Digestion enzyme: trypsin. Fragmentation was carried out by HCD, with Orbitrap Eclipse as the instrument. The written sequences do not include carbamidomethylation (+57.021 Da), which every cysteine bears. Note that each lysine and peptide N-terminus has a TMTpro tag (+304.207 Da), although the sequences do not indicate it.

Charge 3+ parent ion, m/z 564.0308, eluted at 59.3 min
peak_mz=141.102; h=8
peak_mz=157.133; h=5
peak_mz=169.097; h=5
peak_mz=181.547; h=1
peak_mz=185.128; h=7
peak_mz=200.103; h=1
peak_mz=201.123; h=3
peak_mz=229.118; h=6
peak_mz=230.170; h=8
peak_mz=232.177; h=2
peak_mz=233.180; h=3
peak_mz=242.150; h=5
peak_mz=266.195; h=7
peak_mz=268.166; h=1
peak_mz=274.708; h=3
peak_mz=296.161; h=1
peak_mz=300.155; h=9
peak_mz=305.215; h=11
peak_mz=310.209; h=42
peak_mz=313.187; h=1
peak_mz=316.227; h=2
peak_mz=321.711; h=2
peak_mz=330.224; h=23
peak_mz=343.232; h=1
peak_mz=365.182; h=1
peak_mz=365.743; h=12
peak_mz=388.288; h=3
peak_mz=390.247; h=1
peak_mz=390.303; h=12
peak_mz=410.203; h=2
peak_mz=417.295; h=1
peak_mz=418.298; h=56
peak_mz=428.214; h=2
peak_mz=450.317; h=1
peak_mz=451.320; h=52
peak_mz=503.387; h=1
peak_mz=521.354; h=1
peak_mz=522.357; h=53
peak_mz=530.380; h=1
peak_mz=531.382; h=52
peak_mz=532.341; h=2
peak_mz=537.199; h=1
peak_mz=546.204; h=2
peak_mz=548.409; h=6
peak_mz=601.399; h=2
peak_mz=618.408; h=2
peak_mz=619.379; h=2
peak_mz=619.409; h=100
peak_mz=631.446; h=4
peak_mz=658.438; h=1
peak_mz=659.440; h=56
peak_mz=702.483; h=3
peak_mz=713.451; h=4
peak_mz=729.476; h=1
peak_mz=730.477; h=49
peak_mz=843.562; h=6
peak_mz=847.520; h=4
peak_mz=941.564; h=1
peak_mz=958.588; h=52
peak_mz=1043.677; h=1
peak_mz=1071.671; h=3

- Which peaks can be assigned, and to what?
  451.320 is y1+ | 522.357 is y2+ | 619.409 is y3+ | 310.209 is y3++ | 847.520 is y5+ | 418.298 is b1+ | 531.382 is b2+ | 659.440 is b3+ | 730.477 is b4+ | 843.562 is b5+ | 958.588 is b6+ | 1071.671 is b7+ | 601.399 is y3-H2O+ | 713.451 is b4-NH3+ | 941.564 is b6-NH3+ | 390.303 is a1+ | 503.387 is a2+ | 631.446 is a3+ | 702.483 is a4+ | 1043.677 is a7+ | 141.102 is int(PA-CO) | 157.133 is int(AL-CO) | 169.097 is int(PA) | 185.128 is int(AL) | 200.103 is int(QA) | 201.123 is int(LD-CO) | 229.118 is int(LD) | 242.150 is int(LQ) | 300.155 is int(ALD) | 313.187 is int(LQA) | 428.214 is int(QALD) | 305.215 is cleaved tag

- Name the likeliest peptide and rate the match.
  ILQALDLPAK
Chance of being right: 99%

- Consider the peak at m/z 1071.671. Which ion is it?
  Assignment for m/z 1071.671: b7+, i.e. the first 7 residues (ILQALDL), charge 1+.

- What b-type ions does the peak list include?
  b1, b2, b3, b4, b5, b6 and b7.